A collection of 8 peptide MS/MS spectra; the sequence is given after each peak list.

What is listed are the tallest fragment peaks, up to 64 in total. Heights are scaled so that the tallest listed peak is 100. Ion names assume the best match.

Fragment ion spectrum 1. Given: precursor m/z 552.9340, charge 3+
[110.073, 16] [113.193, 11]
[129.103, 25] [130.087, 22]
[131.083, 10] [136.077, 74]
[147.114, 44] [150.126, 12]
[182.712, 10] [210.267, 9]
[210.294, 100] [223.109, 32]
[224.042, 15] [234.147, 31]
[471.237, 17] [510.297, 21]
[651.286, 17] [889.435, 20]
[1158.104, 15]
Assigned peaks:
Y immonium 136.077
y1 147.114
y2 234.147
y1-H2O 129.103
y1-NH3 130.087
y4 510.297
y7 889.435
b7-H2O 651.286
H immonium 110.073
a2 131.083
Best hit: ASTHGQSVSYEYISK
Probability: 90%
Lower-ranked matches: none
Species: Bacillus subtilis

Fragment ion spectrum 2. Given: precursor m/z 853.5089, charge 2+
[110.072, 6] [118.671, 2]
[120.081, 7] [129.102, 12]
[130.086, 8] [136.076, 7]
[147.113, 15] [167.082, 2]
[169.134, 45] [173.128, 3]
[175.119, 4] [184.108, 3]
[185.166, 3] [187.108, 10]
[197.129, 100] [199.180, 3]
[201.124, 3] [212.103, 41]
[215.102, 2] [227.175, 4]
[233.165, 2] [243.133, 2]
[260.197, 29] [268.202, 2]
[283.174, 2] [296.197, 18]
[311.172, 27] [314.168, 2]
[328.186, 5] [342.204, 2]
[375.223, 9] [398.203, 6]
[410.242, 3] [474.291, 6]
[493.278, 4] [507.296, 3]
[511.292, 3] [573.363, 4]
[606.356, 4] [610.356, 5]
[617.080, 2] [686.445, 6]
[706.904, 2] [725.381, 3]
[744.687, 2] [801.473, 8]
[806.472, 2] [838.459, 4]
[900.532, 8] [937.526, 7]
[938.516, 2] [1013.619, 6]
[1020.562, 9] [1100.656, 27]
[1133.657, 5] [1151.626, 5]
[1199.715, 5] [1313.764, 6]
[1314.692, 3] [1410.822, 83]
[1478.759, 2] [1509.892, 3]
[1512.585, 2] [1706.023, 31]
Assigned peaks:
b2 197.129
y13 1410.822
a2 169.134
PN internal 212.103
y2 260.197
y10 1100.656
VPN internal 311.172
b3 296.197
y1 147.113
y1-H2O 129.102
VS internal 187.108
y3 375.223
b10 1020.562
y8 900.532
y1-NH3 130.086
y7 801.473
PNVS internal 398.203
y4 474.291
y6 686.445
y12 1313.764
y9 1013.619
PNVSLV internal 610.356
LVD internal 328.186
b11 1133.657
y11 1199.715
b6 606.356
y5 573.363
SL internal 201.124
b5 507.296
VPNV internal 410.242
PN-CO internal 184.108
y14 1509.892
SL-CO internal 173.128
a3 268.202
VD internal 215.102
b8 806.472
Best hit: VPVPNVSLVDLVVDLK
Probability: 99%
Lower-ranked matches: none
Species: Bacillus subtilis

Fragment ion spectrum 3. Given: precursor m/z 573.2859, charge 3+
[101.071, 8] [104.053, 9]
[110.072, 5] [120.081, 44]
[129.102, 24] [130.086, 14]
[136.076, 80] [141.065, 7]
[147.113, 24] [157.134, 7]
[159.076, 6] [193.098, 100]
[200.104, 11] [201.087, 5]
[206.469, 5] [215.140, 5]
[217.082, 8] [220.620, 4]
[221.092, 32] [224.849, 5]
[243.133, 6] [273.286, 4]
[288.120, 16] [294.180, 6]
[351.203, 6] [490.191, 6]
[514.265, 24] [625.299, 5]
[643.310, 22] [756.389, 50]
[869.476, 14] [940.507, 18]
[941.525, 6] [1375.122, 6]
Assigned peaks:
a2 193.098
Y immonium 136.076
y6 756.389
F immonium 120.081
b2 221.092
y1-H2O 129.102
y1 147.113
y4 514.265
y5 643.310
y8 940.507
ASE internal 288.120
y1-NH3 130.086
y7 869.476
AQ internal 200.104
SE internal 217.082
Q immonium 101.071
AS-H2O internal 141.065
y3 351.203
y2 294.180
AS internal 159.076
LE internal 243.133
b5-H2O 490.191
y5-H2O 625.299
LE-CO internal 215.140
EA internal 201.087
Best hit: GYASEAAQAILEYGFK
Probability: 99%
Lower-ranked matches: none
Species: Bacillus subtilis

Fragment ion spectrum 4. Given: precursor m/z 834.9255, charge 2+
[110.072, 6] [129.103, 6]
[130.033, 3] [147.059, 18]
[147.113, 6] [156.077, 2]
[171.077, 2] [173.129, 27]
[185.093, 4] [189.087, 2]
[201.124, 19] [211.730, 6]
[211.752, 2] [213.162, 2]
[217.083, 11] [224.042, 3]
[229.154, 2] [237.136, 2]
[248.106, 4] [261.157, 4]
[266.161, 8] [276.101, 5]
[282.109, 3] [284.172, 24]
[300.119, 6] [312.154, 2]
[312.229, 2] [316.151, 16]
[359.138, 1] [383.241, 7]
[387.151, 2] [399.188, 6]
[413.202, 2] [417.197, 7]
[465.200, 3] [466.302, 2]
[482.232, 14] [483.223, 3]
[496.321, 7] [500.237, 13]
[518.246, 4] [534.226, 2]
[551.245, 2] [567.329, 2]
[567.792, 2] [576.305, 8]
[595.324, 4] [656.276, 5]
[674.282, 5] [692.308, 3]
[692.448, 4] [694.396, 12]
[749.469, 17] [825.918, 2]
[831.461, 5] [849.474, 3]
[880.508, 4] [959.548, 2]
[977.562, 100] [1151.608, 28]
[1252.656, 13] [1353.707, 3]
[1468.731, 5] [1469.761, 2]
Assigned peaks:
y9 977.562
y10 1151.608
a2 173.129
y2 284.172
b2 201.124
y7 749.469
b3 316.151
y11 1252.656
b5-H2O 500.237
DT internal 217.083
y2-H2O 266.161
y10^2+ 576.305
b4 417.197
y4 496.321
y3 383.241
y1-H2O 129.103
y1 147.113
b4-H2O 399.188
H immonium 110.072
y13 1468.731
TC[+71.0371] internal 276.101
b6-H2O 674.282
y6 692.448
y8 880.508
PMGPVL internal 595.324
TC[+71.0371]-CO internal 248.106
b5 518.246
y12 1353.707
DT-CO internal 189.087
p-H2O^2+ 825.918
VL internal 213.162
VH internal 237.136
y10-NH3^2+ 567.792
VLV internal 312.229
Best hit: SLDTTC[+71.0371]PMGPVLVHK
Probability: 90%
Lower-ranked matches: none
Species: Bacillus subtilis

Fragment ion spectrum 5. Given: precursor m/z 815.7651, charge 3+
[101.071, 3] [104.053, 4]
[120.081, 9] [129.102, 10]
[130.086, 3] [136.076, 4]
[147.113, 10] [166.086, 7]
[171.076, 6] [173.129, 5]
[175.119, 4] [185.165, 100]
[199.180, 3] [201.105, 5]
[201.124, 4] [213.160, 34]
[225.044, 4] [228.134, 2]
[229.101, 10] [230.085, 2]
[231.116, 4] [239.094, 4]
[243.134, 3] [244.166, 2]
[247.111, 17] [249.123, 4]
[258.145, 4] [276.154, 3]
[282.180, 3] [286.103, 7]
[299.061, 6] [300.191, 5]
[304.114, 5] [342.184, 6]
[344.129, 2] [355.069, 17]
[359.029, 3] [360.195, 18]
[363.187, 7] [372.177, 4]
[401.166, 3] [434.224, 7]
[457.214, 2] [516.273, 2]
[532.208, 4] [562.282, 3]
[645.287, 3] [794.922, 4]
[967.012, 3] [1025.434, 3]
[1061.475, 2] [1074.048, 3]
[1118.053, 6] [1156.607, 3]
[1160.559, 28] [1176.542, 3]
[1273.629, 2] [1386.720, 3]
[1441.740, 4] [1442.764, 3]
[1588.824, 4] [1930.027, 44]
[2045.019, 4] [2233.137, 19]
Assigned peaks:
a2 185.165
y17 1930.027
b2 213.160
y20 2233.137
PM internal 229.101
y1-H2O 129.102
y1 147.113
F immonium 120.081
y4 434.224
STD-H2O internal 286.103
y3 363.187
PMI internal 342.184
STD internal 304.114
b3 300.191
PM-CO internal 201.105
IS-CO internal 173.129
IS internal 201.124
y2-H2O 258.145
y14 1588.824
y18 2045.019
y14^2+ 794.922
M immonium 104.053
y1-NH3 130.086
y2 276.154
Q immonium 101.071
b3-H2O 282.180
y5 562.282
STDP internal 401.166
y10 1156.607
DPM internal 344.129
DPMI internal 457.214
b5 516.273
NI internal 228.134
Best hit: VISTDPMIFATIRPNNIQASEK
Probability: 99%
Lower-ranked matches: none
Species: Bacillus subtilis

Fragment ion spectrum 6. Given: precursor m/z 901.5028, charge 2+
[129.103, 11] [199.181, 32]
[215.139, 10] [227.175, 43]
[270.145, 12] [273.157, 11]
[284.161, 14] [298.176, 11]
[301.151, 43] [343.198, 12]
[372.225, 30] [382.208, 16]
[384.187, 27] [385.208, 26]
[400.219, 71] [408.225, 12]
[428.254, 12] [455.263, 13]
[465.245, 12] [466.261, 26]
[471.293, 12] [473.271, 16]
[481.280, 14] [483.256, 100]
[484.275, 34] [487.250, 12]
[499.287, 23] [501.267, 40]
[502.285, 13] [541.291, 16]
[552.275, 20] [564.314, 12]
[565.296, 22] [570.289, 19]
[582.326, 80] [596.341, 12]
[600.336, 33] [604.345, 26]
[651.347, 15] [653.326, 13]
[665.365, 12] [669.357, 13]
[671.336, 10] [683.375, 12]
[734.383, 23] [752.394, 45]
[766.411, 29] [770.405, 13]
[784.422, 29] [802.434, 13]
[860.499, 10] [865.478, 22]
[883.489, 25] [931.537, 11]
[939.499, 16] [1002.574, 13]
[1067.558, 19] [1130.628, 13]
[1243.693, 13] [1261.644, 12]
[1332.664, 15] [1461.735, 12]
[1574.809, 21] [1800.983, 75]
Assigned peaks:
b2 227.175
a2 199.181
y5 604.345
y11 1130.628
y10 1002.574
y3 408.225
b4 428.254
y1-H2O 129.103
y9 931.537
y8 860.499
Best hit: IINSMLQAAAGKPVNFK
Probability: 90%
Lower-ranked matches: none
Species: Bacillus subtilis

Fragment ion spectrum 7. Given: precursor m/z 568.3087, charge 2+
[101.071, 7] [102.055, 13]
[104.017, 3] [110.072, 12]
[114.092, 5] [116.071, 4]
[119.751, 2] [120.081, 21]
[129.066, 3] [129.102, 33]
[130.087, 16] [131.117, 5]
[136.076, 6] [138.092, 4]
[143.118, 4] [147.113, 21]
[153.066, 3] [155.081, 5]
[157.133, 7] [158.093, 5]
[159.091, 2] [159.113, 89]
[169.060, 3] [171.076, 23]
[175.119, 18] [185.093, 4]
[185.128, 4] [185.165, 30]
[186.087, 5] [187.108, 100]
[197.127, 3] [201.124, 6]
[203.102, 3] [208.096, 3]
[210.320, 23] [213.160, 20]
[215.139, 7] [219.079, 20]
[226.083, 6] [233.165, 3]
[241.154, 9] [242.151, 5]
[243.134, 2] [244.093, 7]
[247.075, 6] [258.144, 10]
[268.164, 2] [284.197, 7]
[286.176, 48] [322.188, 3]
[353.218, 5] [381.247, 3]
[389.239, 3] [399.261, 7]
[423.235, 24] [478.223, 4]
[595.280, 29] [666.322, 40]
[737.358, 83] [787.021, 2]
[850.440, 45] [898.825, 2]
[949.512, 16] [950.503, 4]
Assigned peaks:
b2 187.108
a2 159.113
y7 737.358
b3 286.176
y8 850.440
y6 666.322
VL-CO internal 185.165
y5 595.280
y3 423.235
F immonium 120.081
VL internal 213.160
y1 175.119
y9 949.512
LA-CO internal 157.133
AGD internal 244.093
b4 399.261
VLA internal 284.197
AG-CO internal 101.071
y1-NH3 158.093
LA internal 185.128
b4-H2O 381.247
AG internal 129.066
y2 322.188
b3-H2O 268.164
Best hit: SVVLAAGDTFR
Probability: 99%
Lower-ranked matches: none
Species: Bacillus subtilis

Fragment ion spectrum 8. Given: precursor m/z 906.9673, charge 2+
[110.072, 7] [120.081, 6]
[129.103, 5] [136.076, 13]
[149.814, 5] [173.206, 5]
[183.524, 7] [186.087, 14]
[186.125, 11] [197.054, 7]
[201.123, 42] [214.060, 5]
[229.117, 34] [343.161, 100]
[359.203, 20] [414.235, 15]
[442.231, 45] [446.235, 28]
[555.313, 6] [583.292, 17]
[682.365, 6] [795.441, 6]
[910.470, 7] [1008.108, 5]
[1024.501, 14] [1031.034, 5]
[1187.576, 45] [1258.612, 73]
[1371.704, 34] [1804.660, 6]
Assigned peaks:
b3 343.161
y11 1258.612
y10 1187.576
b4 442.231
a2 201.123
b2 229.117
y12 1371.704
y4 446.235
y3 359.203
y5 583.292
a4 414.235
y9 1024.501
Y immonium 136.076
H immonium 110.072
y8 910.470
b5 555.313
y6 682.365
y7 795.441
Best hit: DLNVLAYNDLVHSPSR
Probability: 99%
Lower-ranked matches: none
Species: Bacillus subtilis

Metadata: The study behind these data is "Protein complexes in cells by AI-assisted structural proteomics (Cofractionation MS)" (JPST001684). Sample: Bacillus subtilis subsp. subtilis str. 168. Digestion protease: trypsin. The instrument was Q Exactive.